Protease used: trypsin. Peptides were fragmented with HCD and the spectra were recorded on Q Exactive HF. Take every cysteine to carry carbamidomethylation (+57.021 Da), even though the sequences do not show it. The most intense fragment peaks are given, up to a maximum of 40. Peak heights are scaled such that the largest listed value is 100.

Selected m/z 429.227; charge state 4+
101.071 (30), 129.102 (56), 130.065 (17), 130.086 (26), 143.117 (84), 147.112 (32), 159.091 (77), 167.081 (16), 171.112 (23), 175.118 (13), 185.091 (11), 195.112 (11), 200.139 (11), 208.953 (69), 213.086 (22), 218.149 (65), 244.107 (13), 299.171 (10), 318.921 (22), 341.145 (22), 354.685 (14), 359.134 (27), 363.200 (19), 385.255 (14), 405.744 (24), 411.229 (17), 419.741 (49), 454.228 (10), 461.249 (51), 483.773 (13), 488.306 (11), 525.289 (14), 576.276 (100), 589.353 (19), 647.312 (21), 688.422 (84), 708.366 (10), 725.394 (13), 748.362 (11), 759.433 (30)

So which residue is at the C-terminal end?
K (lysine).

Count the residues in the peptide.
It contains 15 residues.

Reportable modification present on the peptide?
No.

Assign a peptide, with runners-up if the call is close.
KKQPDQLQTADGWAK
Confidence: 0.99
Also possible: none

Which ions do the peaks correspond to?
101.071  Imm-Q
129.102  b2++
130.086  y1-NH3
147.112  y1
159.091  Imm-W
185.091  int. PD-CO
200.139  y2-H2O
213.086  int. PD
218.149  y2
244.107  int. GW
299.171  b5++
341.145  int. QPD
354.685  b6-NH3++
359.134  int. DGW
363.200  b6++
385.255  b3
411.229  b7-NH3++
419.741  b7++
454.228  int. PDQL
461.249  y4
483.773  b8++
525.289  b9-H2O++
576.276  y5
647.312  y6
708.366  b6-NH3
725.394  b6
748.362  y7